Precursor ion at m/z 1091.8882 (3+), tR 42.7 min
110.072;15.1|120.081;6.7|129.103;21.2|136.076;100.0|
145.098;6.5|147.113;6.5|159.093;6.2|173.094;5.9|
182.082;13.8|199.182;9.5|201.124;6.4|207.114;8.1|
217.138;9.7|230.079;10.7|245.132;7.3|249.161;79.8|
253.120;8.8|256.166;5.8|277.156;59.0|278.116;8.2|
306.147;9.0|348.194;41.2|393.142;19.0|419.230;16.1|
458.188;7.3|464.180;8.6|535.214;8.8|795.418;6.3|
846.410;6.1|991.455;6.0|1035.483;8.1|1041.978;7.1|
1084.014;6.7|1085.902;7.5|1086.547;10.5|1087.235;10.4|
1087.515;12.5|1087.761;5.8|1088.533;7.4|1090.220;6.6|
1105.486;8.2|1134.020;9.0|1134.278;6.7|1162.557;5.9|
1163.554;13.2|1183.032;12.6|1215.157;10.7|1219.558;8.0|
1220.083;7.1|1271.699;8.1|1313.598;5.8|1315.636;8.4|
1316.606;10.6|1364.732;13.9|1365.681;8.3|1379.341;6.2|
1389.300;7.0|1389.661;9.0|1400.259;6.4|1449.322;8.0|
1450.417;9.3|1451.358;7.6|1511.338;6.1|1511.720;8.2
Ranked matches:
1. LITWLDDLRNDDVDIAGGKGASLGEMWNAK [weak, 60%]
2. anything else [weak, 40%]
Fragment matches: y1-H2O+ = 129.103, y1+ = 147.113, imm(W) = 159.093, a2+ = 199.182, y2-NH3+ = 201.124, y16++ = 795.418, y9+ = 1035.483, y10-H2O+ = 1088.533, y11+ = 1163.554, y25-NH3++ = 1315.636

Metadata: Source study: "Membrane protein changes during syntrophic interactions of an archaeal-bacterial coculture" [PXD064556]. The study covers Nitratidesulfovibrio vulgaris str. Hildenborough and Methanococcus maripaludis S2. Sample conditions: material: whole cells; medium: CCMA medium, anaerobic, 37 °C; time: stationary phase. The peptides result from digestion with trypsin. MS2 spectra: HCD, acquired on Orbitrap Exploris 480.